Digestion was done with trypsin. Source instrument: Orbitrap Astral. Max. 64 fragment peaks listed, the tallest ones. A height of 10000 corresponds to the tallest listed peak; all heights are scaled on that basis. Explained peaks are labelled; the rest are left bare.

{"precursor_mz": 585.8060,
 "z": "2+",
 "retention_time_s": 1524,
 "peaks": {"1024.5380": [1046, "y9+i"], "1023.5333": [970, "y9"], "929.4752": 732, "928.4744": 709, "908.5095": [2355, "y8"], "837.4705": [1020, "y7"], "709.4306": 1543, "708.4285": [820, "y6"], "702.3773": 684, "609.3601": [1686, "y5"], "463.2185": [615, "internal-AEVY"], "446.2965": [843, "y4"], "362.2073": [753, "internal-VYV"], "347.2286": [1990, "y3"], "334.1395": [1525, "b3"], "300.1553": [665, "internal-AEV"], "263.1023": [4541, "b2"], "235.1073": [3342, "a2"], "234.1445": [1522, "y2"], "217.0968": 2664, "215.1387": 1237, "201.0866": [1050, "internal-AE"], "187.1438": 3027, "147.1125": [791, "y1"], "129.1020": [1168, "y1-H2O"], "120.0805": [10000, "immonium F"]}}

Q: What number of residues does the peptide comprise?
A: It contains 10 residues.

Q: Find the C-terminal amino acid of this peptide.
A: That is lysine (K).

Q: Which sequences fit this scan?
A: FDAEVYVLSK - 99%

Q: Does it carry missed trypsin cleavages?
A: Missed sites: 0.

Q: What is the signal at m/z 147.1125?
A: Identity of m/z 147.1125: y1 - the last residue (K), charge 1+.

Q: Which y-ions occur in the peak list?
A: y1, y2, y3, y4, y5, y6, y7, y8 and y9.

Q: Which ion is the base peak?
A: Peak at m/z 120.0805, assigned immonium F: the immonium ion of phenylalanine.